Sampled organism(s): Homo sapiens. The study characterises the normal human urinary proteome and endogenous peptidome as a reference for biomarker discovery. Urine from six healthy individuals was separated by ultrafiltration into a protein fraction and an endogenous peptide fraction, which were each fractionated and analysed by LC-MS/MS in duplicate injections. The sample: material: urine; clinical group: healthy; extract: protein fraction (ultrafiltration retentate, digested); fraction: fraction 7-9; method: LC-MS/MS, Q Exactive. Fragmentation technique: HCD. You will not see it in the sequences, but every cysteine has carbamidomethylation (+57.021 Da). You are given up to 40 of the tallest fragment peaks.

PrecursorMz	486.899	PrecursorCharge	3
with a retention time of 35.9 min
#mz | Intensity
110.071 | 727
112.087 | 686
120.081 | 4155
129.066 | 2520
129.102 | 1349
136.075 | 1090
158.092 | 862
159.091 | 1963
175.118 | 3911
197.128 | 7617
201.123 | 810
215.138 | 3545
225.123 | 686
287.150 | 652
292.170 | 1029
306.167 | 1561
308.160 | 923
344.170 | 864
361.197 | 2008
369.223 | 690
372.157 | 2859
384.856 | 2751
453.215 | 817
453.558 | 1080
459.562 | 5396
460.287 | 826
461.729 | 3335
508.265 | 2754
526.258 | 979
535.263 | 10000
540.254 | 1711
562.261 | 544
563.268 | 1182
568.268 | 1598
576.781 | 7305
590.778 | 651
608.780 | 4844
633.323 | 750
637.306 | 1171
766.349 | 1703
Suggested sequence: EIM[Oxidation]FREEFWR [firm, 99%]
Modifications: oxidation on M3; Formula: C67H95N17O18S; Intensity explained: 61%; Precursor neutral mass: 1457.675 Da; Residues whose order the peaks leave open: E1-I2
Annotation: 112.087 Imm-R-NH3, 120.081 Imm-F, 158.092 y1-NH3, 159.091 Imm-W, 175.118 y1, 215.138 a2, 225.123 b2-H2O, 344.170 y2-NH3, 361.197 y2, 372.157 b3-H2O, 453.215 y6-NH3++, 461.729 y6++, 508.265 y3, 526.258 y7-H2O++, 535.263 y7++, 562.261 internal FREE, 576.781 y8-CH4SO++, 608.780 y8++, 637.306 y4, 766.349 y5